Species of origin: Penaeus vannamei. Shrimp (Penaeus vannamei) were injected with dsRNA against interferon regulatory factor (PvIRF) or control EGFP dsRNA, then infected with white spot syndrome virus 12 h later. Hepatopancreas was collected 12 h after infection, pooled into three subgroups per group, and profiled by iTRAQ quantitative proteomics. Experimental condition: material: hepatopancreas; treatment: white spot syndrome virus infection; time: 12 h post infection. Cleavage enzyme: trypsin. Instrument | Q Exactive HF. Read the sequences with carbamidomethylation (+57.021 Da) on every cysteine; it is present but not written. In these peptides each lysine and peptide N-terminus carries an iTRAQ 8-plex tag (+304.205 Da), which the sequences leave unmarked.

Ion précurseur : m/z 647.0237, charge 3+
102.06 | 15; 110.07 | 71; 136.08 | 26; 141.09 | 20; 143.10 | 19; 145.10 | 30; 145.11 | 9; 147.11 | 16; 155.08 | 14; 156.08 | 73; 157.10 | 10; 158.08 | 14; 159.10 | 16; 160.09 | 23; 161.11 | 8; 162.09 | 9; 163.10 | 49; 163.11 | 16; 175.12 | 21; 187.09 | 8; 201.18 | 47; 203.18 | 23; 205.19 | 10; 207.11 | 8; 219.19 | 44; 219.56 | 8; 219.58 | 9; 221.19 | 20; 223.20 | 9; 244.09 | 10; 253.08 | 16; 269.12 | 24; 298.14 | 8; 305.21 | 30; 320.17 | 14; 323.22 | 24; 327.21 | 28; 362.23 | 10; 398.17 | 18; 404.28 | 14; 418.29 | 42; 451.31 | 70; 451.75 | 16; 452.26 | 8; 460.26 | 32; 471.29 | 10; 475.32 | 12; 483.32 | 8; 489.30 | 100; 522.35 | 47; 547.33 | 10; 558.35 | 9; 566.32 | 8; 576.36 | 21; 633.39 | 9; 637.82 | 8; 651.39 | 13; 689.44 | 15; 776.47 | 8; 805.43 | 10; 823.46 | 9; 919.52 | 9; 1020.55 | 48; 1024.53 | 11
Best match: LGTLSEDPGNEAK - 0.99
Modifications: only the fixed ones
Precursor mass error: -1.4 ppm
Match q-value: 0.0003
Observed mass: 1938.049 Da
Ions assigned: 102.06: imm. E; 269.12: internal PGN; 305.21: intact tag; 398.17: internal PGNE; 418.29: b1; 451.31: y1; 451.75: y6-NH3++; 460.26: y6++; 475.32: b2; 522.35: y2; 558.35: b3-H2O; 576.36: b3; 633.39: y3-H2O; 651.39: y3; 689.44: b4; 776.47: b5; 805.43: y5-NH3; 919.52: y6; 1020.55: b7